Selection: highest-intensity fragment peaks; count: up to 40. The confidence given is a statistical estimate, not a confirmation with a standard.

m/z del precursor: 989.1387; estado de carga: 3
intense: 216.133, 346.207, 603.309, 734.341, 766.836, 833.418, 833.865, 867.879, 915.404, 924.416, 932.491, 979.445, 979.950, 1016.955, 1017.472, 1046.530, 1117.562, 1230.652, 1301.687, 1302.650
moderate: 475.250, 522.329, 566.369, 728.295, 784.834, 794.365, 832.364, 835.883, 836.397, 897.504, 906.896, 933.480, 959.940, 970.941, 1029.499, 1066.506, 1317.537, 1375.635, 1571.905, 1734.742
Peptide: SKPDKDLLM(ox)EEDDMALANVVMQEAQK via the M+1 peak
Confidence: 98%
Modified residues: oxidation on M9; Formula: C123H206N32O46S3; From protein: Condensin-2 complex subunit D3 (NCAPD3, P42695); Position in protein: 1161-1186; Protein's organism: Homo sapiens; Observed mass: 2964.394 Da (M+1 peak); Residues whose order the peaks leave open: S1-K2, P3-L8, M9-D13, A24-K26
Peak identities:
b2: 216.13
y3: 346.21
y4: 475.25
y5: 603.31
y6: 734.34
b13²⁺: 766.84
b14²⁺: 832.36
y7: 833.42
b15²⁺: 867.88
b8: 897.50
b16-H2O²⁺: 915.40
b16²⁺: 924.42
y8: 932.49
y8 13C: 933.48
b17²⁺: 959.94
b18²⁺: 1016.96
b18²⁺ 13C: 1017.47
y9-NH3: 1029.50
y9: 1046.53
b19²⁺: 1066.51
y10: 1117.56
y11: 1230.65
y12: 1301.69
b15: 1734.74

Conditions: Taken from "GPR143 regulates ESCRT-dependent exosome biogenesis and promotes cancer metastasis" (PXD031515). This sample is of Homo sapiens origin. Mass spectrometer used: Q Exactive.